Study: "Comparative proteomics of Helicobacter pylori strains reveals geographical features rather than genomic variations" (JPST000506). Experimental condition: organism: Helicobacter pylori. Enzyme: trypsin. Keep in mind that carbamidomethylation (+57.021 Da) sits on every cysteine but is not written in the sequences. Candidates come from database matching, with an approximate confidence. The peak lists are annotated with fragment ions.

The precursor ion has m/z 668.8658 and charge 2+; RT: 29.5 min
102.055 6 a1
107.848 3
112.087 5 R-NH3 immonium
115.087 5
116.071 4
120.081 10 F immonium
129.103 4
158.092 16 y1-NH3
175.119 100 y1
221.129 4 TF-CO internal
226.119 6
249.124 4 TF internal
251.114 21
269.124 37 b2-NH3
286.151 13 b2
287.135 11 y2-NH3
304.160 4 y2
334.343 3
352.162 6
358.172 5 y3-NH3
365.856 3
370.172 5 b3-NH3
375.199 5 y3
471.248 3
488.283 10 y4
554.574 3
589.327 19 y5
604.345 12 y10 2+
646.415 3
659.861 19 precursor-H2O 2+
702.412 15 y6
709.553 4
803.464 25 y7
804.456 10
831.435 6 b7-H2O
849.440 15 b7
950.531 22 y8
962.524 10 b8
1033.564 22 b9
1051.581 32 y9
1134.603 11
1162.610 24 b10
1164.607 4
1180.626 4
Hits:
1. ERTFTLTLAER (99%)
PTMs: none
Molecular formula: C58H97N17O19
Monoisotopic mass: 1335.7147 Da
Share of listed intensity explained: 82%
Backbone bonds with an ion: 10 of 10
Neutral mass: 1335.717 Da
Order not shown by the fragments: none